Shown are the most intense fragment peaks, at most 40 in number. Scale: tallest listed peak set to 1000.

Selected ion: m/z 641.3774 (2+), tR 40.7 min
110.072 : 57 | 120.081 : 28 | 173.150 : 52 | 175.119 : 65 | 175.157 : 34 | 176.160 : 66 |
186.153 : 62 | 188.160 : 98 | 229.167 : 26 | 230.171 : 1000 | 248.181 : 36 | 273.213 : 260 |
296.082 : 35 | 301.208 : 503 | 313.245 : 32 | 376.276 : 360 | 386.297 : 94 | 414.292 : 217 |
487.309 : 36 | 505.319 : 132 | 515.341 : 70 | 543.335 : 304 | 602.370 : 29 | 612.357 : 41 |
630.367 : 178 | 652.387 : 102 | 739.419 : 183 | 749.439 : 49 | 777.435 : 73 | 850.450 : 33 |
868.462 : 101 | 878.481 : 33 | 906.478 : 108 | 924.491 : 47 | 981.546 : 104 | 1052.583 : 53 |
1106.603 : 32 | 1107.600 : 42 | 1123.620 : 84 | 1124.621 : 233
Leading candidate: [TMT6plex]-ALESFEK[TMT6plex]
Estimated confidence: high
PTMs: a TMT 6/10/11-plex tag on the N-terminus and a TMT 6/10/11-plex tag on K7; Bond coverage: 6 of 6; Taxon: Mus musculus; Precursor neutral mass: 1280.740 Da; Stretches of unproven order: none
Assignments:
* 120.081 = imm F
* 230.171 = whole tag
* 273.213 = a1
* 301.208 = b1
* 376.276 = y1
* 386.297 = a2
* 414.292 = b2
* 487.309 = y2-H2O
* 505.319 = y2
* 515.341 = a3
* 543.335 = b3
* 602.370 = a4
* 612.357 = b4-H2O
* 630.367 = b4
* 652.387 = y3
* 739.419 = y4
* 749.439 = a5
* 777.435 = b5
* 850.450 = y5-H2O
* 868.462 = y5
* 878.481 = a6
* 906.478 = b6
* 981.546 = y6

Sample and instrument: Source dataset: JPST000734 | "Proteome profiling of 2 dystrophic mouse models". The material is from Mus musculus. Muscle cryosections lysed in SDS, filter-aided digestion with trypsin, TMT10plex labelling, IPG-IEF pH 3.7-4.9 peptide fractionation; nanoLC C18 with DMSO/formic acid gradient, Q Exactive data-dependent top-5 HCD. Experimental condition: strain: C57BL/6 background; material: tibialis anterior muscle; health: mixed: healthy and Duchenne muscular dystrophy models; time: 16 weeks of age; multiplexed genotypes: wild type, mdx, mdx52 (3 mice each); fraction: IEF fraction 55. Digestion protease: trypsin. Mass spectrometer: Q Exactive. Fragmentation method: HCD.